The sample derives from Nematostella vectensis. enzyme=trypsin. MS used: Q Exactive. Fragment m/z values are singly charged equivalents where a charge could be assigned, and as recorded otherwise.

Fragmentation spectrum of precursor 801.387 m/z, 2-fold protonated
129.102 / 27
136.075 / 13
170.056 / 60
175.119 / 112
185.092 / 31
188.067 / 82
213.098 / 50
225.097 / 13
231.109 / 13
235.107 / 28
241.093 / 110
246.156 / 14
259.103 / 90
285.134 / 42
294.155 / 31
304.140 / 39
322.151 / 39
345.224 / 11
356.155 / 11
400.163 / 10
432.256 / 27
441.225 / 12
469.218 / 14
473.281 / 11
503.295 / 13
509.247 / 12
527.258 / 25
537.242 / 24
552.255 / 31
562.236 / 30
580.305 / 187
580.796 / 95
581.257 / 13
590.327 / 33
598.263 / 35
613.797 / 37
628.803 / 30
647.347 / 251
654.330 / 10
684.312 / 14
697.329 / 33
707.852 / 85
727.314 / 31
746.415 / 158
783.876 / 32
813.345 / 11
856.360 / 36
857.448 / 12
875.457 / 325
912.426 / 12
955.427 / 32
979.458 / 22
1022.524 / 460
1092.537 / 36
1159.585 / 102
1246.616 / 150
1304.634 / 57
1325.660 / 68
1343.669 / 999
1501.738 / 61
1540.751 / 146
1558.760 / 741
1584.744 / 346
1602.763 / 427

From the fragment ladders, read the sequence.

The neutral mass of the precursor (m/z 801.387, 2+) is 1600.759 Da.

y-ion ladder, read starting at the C-terminus, from H2O plus a proton (19.018):
y1 175.119: +156.101 = R
y2 246.156: +71.037 = A
y3 345.224: +99.068 = V
y4 432.256: +87.032 = S
y5 503.295: +71.039 = A
y6 590.327: +87.032 = S
y7 647.347: +57.020 = G
y8 746.415: +99.068 = V
y9 875.457: +129.042 = E
y10 1022.524: +147.067 = F
y11 1159.585: +137.061 = H
y12 1246.616: +87.031 = S
y13 1343.669: +97.053 = P
y15 1501.738: +158.069 = a mass that would fit A + S, or G + T
Going from the last y ion to the whole peptide (MH+): 100.03 = G with the terminal +43.01

For the b series, read from the N-terminus and start from a proton (1.007):
b? 188.067: +187.060 = residues not identified by this step
b? 259.103: +71.036 = A
b? 356.155: +97.052 = P
b? 727.314: +371.159 = residues not identified by this step
b? 856.360: +129.046 = E
b? 955.427: +99.067 = V

Given the precursor mass, the b ion at 188.067 and the y ion at 1501.738 break bonds that are 87.03 apart: S

The assignment is (+43.01)-GSAPSHFEVGSASVAR, and calculation gives its mass as 1600.759 Da.

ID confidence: strong, 85%
Annotation: b2-H2O at 170.056, y1 at 175.119, int PS at 185.092, b2 at 188.067, int SH at 225.097, a3 at 231.109, b3-H2O at 241.093, y2 at 246.156, b3 at 259.103, int HF at 285.134, int PSH-H2O at 304.140, int PSH at 322.151, y3 at 345.224, b4 at 356.155, y4 at 432.256, int PSHF at 469.218, y5 at 503.295, b6-H2O at 562.236, y6 at 590.327, int PSHFE at 598.263, y7 at 647.347, int PSHFEV at 697.329, y14 2+ at 707.852, b7 at 727.314, y8 at 746.415, b8 at 856.360, y9-H2O at 857.448, y9 at 875.457, b9 at 955.427, y10 at 1022.524, y11 at 1159.585, y12 at 1246.616, y13-H2O at 1325.660, y13 at 1343.669, y15 at 1501.738